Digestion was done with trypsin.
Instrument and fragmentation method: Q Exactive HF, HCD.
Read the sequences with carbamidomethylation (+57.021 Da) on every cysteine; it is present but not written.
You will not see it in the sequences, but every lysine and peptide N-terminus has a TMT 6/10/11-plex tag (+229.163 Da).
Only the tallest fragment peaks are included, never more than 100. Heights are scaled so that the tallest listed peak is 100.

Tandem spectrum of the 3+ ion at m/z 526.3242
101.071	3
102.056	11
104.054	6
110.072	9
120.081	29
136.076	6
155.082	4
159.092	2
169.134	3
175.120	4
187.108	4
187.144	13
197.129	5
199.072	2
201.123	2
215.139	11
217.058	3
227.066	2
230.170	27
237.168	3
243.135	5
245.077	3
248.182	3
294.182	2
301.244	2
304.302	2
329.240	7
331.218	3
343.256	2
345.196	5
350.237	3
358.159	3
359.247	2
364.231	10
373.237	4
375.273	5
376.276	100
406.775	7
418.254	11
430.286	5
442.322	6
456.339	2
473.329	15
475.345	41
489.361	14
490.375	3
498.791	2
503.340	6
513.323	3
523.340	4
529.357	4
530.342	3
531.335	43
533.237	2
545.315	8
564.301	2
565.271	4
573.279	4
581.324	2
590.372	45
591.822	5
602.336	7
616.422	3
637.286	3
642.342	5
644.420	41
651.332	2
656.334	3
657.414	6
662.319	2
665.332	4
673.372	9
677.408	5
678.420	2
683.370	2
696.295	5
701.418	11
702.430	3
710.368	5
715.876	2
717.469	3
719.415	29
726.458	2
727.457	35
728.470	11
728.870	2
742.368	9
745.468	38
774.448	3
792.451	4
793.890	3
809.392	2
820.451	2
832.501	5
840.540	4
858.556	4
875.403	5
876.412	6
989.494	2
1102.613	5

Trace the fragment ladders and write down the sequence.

At charge 3+, a precursor m/z of 526.3242 gives a neutral mass of 1575.951 Da.

y series (read from the C-terminus; start 19.018, water plus a proton):
y1 376.276: +357.258 = K(+229.16)
y2 475.345: +99.069 = V
y3 590.372: +115.027 = D
y4 719.415: +129.043 = E
y5 832.501: +113.086 = L/I
MH+ exceeds the last y ion by 744.46, corresponding to a gap of unknown composition

The b-ion series, read from the N-terminus, with a start of 1.007 (one proton):
b1 331.218: +330.211 = T with the terminal +229.16
b2 418.254: +87.036 = S
b3 531.335: +113.081 = L/I
b4 644.420: +113.085 = L/I
b5 745.468: +101.048 = T
b6 858.556: +113.088 = L/I
b8 1102.613: +244.057 = possibly D + E
Mass difference, last b ion to MH+ minus H2O: 456.33 = possibly K(+229.16) + V

TSLLTLEDVK, calculated mass 1575.949 Da, is the peptide that was matched. Caveat: nothing in these steps tells L from I.

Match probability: 99%
Peak assignments: 102.056 is imm(E) | 187.144 is int(LT-CO) | 197.129 is int(LT-H2O) | 201.123 is int(SL) | 215.139 is int(LT) | 227.066 is int(ED-H2O) | 230.170 is cleaved tag | 243.135 is int(LE) | 245.077 is int(ED) | 331.218 is b1 | 358.159 is int(LED) | 359.247 is y1-NH3 | 376.276 is y1 | 418.254 is b2 | 475.345 is y2 | 503.340 is a3 | 513.323 is b3-H2O | 531.335 is b3 | 590.372 is y3 | 616.422 is a4 | 644.420 is b4 | 717.469 is a5 | 719.415 is y4 | 727.457 is b5-H2O | 745.468 is b5 | 832.501 is y5 | 840.540 is b6-H2O | 858.556 is b6 | 1102.613 is b8